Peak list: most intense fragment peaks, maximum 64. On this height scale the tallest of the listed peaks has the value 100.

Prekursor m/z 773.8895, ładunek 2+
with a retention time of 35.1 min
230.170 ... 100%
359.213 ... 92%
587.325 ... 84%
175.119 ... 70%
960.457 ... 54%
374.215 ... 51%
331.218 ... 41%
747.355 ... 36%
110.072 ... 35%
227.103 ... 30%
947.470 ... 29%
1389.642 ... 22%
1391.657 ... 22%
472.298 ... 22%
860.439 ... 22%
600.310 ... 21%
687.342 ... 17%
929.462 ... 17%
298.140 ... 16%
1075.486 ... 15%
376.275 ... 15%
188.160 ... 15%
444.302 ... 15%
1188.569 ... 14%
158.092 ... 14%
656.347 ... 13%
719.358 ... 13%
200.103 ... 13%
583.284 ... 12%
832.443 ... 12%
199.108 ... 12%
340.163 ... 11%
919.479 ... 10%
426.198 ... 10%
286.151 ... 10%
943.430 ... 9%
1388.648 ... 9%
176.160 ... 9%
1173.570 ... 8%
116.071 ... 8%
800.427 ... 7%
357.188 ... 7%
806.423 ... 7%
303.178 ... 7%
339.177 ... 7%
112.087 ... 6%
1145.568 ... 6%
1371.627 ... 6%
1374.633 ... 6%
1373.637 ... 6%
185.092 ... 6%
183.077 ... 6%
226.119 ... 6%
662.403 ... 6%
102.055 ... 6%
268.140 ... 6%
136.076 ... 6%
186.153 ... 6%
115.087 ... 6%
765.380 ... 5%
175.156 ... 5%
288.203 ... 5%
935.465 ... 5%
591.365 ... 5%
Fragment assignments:
  175.119 y1 +R
  303.178 y2 +Q
  374.215 y3 +A
  600.310 y5 +PE
  687.342 y6 +S
  800.427 y7 +L
  960.457 y8 +C(cam)
  1075.486 y9 +D
  1188.569 y10 +I
  359.213 b1 +(tmt)-E
  472.298 b2 +I
  587.325 b3 +D
  747.355 b4 +C(cam)
  860.439 b5 +L
  947.470 b6 +S
  1173.570 b8 +PE
  158.092 y1-NH3
  286.151 y2-NH3
  357.188 y3-NH3
  583.284 y5-NH3
  943.430 y8-NH3
  929.462 b6-H2O
  331.218 a1
  444.302 a2
  719.358 a4
  832.443 a5
  919.479 a6
  1145.568 a8
  765.380 p-NH3(2+)
  185.092 internal SP
  199.108 internal PE-CO
  200.103 internal AQ
  227.103 internal PE
  298.140 internal PEA
  426.198 internal PEAQ
  102.055 immonium E
  112.087 immonium R-NH3
  230.170 intact tag
Match: (tmt)-EIDC(cam)LSPEAQR
Confidence: 99%
Modifications: a TMT 6/10/11-plex tag on the N-terminus and carbamidomethylation on C4 | Molecular formula: C61[13C]4H108N17[15N]O23S | Share of listed intensity explained: 78% | Taxon: Mus musculus | Precursor neutral mass: 1545.764 Da | Residues the ladder does not order: P7-E8

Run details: The origin of the sample is Mus musculus. Sample conditions: strain: C57BL/6 background; material: tibialis anterior muscle; health: mixed: healthy and Duchenne muscular dystrophy models; time: 80 weeks of age; multiplexed genotypes: wild type, mdx, mdx52 (3 mice each); fraction: IEF fraction 20. The sample was digested using trypsin. Instrument: Q Exactive, HCD.